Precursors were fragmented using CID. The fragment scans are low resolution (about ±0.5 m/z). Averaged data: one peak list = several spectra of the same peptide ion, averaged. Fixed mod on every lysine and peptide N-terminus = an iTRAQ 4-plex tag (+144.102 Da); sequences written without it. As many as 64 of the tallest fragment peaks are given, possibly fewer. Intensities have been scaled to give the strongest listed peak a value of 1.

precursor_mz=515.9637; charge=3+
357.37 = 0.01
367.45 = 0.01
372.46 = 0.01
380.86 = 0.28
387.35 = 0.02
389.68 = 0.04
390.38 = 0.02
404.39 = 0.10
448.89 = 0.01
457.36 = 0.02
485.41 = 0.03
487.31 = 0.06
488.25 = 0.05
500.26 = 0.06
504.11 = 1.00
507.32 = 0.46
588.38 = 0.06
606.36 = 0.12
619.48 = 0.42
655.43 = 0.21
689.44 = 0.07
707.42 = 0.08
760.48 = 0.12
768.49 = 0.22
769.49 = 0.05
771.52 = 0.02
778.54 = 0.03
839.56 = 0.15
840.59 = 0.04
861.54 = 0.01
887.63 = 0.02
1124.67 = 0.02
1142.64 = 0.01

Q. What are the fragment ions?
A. 404.39 [y2 +LK] | 606.36 [y4 +DS] | 707.42 [y5 +T] | 778.54 [y6 +A] | 389.68 [y6^2] | 655.43 [b4] | 768.49 [b5 +L] | 839.56 [b6 +A] | 1142.64 [b9 +TDS] | 588.38 [y4-H2O] | 689.44 [y5-H2O] | 760.48 [y6-H2O] | 380.86 [y6-H2O^2] | 1124.67 [b9-H2O] | 619.48 [b10-H2O^2] | 769.49 [b5 M+1] | 840.59 [b6 M+1]

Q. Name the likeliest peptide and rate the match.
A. AIYYLATDSLK
Assignment confidence: very high, 99%

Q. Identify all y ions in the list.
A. y2, y4, y5 and y6.